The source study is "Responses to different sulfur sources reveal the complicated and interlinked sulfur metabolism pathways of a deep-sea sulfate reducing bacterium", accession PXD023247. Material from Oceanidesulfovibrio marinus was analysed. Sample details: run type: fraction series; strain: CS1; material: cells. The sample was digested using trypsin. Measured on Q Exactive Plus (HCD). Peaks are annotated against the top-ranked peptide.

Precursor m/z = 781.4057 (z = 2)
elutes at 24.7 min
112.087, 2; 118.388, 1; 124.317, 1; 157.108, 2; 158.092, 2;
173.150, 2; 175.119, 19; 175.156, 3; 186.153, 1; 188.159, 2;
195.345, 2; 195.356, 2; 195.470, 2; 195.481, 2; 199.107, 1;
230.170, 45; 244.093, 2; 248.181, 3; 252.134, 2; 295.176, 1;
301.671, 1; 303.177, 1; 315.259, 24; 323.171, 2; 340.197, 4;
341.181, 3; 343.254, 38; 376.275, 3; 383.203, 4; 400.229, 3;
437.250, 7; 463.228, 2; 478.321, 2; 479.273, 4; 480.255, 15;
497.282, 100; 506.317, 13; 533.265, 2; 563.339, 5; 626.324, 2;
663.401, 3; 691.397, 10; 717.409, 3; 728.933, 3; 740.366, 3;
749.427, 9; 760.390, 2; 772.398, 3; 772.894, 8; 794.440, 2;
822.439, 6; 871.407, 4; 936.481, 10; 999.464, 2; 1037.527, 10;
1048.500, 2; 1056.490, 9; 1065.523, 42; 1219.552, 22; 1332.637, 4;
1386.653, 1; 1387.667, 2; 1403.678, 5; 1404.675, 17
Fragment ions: 175.119 is y1 +R, 303.177 is y3 +GA, 400.229 is y4 +P, 497.282 is y5 +P, 626.324 is y6 +E, 740.366 is y7 +N, 871.407 is y8 +M, 999.464 is y9 +Q, 1056.490 is y10 +G, 1219.552 is y11 +Y, 343.254 is b1 +(tmt)-I, 506.317 is b2 +Y, 563.339 is b3 +G, 691.397 is b4 +Q, 822.439 is b5 +M, 936.481 is b6 +N, 1065.523 is b7 +E, 157.108 is y1-H2O, 158.092 is y1-NH3, 383.203 is y4-NH3, 480.255 is y5-NH3, 1048.500 is b7-NH3, 315.259 is a1, 478.321 is a2, 663.401 is a4, 794.440 is a5, 1037.527 is a7, 772.398 is p-H2O++, 772.894 is p-NH3++, 244.093 is NE internal, 252.134 is PPG internal, 323.171 is PPGA internal, 112.087 is immonium R-NH3, 230.170 is intact tag
Rank 1: (tmt)-IYGQMNEPPGAR (99%)
Modified residues: a TMT 6/10/11-plex tag on the N-terminus
Chemical formula: C65[13C]4H109N18[15N]O20S
Matched intensity: 81%
Cleavages seen: 10 of 11
Source protein: ATP synthase subunit beta (atpD, A0A6P1ZNR4)
Position in protein: 212-223
Precursor neutral mass: 1560.797 Da
Residues the ladder does not order: G10-A11